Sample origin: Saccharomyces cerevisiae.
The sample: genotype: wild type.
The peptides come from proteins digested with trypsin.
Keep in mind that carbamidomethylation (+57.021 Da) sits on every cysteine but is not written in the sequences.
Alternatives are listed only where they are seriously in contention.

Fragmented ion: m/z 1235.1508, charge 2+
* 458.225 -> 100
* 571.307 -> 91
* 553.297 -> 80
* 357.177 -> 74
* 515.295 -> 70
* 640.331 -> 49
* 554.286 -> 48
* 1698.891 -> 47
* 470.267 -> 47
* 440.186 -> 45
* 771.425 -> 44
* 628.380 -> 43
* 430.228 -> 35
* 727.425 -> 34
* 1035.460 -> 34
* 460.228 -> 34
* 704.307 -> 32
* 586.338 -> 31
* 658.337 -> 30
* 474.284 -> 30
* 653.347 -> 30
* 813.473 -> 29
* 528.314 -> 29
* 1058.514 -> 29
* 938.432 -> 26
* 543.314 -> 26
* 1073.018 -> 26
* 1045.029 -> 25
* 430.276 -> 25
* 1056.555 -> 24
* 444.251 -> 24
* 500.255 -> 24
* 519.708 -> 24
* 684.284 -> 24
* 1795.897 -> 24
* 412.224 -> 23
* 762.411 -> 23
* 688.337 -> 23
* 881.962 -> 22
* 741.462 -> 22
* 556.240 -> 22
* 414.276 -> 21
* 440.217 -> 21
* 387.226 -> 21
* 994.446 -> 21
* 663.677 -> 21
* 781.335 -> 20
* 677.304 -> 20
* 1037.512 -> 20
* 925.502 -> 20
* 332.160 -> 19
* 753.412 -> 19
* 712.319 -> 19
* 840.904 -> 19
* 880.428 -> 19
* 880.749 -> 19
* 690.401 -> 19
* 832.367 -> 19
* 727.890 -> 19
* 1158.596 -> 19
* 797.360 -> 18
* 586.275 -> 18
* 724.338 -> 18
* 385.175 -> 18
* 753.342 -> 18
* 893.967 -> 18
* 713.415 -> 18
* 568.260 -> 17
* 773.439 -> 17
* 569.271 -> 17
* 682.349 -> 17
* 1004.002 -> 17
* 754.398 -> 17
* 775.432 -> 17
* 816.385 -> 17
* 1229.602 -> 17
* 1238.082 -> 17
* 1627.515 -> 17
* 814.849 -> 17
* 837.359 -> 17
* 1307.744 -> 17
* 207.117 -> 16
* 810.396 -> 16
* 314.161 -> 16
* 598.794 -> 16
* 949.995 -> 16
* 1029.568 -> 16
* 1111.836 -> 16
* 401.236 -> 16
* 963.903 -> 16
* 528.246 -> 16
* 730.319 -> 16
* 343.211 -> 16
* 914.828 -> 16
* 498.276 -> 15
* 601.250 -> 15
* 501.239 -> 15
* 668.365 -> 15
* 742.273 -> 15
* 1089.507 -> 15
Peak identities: 343.211: y3; 444.251: y4; 515.295: y5; 628.380: y6; 741.462: y7; 1029.568: y10; 1158.596: y11; 1698.891: y16; 949.995: y18++; 458.225: b4; 571.307: b5; 771.425: b7; 498.276: y5-NH3; 925.502: y9-NH3; 440.217: b4-H2O; 553.297: b5-H2O; 554.286: b5-NH3; 753.412: b7-H2O; 754.398: b7-NH3; 430.228: a4; 543.314: a5; 357.177: int INE
Best hit: TINELISPNLDTESNSLLATPAR
Estimated probability: 85%
Modifications: none; Monoisotopic mass: 2468.2758 Da; Mass error: +4.5 ppm; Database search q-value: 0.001; Source protein: Protein SRL3 (SRL3, P36167); Location: 21-43; Species: Saccharomyces cerevisiae; Precursor neutral mass: 2468.287 Da; Stretches of unproven order: T1-E4, I6-S7, P8-T12, S14-S16, P21-R23